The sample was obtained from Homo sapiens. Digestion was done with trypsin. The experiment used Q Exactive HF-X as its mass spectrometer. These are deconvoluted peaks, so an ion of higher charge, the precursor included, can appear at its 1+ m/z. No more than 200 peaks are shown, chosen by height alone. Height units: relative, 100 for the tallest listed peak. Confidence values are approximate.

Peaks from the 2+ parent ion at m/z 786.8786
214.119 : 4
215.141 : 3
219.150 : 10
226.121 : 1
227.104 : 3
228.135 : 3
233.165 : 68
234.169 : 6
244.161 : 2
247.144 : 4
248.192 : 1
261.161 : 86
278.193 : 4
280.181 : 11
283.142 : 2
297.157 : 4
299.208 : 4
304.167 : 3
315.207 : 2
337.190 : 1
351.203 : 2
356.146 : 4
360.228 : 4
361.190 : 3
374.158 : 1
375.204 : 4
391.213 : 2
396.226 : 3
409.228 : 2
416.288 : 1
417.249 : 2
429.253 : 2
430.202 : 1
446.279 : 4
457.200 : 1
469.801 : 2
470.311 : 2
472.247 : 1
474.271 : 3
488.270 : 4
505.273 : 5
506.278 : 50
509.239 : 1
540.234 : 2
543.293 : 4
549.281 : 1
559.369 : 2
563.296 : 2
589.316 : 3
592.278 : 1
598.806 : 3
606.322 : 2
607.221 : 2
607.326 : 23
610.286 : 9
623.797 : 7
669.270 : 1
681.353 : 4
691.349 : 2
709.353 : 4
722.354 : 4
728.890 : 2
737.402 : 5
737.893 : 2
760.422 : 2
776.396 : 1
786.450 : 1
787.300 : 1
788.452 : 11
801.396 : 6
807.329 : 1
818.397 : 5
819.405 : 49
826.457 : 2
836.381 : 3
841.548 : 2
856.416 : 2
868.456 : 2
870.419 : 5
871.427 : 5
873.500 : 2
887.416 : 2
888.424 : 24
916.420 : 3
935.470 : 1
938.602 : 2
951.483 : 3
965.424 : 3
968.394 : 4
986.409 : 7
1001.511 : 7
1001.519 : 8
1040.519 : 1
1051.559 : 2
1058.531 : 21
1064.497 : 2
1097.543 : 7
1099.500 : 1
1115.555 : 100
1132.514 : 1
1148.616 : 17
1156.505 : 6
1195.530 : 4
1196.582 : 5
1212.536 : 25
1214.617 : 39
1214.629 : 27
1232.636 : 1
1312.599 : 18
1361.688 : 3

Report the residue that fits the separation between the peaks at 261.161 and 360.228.
The peaks are 99.067 apart, matching valine (V) with residue mass 99.068.

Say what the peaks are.
y2 at 280.18, y3 at 409.23, y4 at 506.28, y5 at 607.33, y6 at 722.35, y7 at 819.41, y8 at 986.41, y9 at 1099.50, y10 at 1156.51, y12 at 1312.60, b2 at 261.16, b3 at 360.23, b4 at 417.25, b5 at 474.27, y3-H2O at 391.21, y4-H2O at 488.27, y5-H2O at 589.32, y7-H2O at 801.40, y8-H3PO4 at 888.42, y8-H2O at 968.39, y9-H3PO4 at 1001.51, y10-H3PO4 at 1058.53, y11-H3PO4 at 1115.56, y11-H2O at 1195.53, y12-H3PO4 at 1214.62, y13-H3PO4 at 1361.69, y13-H3PO4++ at 681.35, b9-H3PO4 at 868.46, a2 at 233.17, a5 at 446.28, precursor-H3PO4++ at 737.89, internal VGG at 214.12, internal FV-CO at 219.15, internal PE at 227.10, internal GGL at 228.14, internal FV at 247.14, internal FVG at 304.17, internal PEE at 356.15, internal FVGG at 361.19, internal PDTPE at 540.23, internal PDTPEE at 669.27, a2 iso1 at 234.17

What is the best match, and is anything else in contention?
IFVGGLS[+79.9663]PDTPEEK[+4.0251], probability 0.99

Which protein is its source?
Heterogeneous nuclear ribonucleoprotein D0 (HNRNPD, Q14103), residues 184 to 197.

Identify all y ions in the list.
y2, y3, y4, y5, y6, y7, y8, y9, y10 and y12.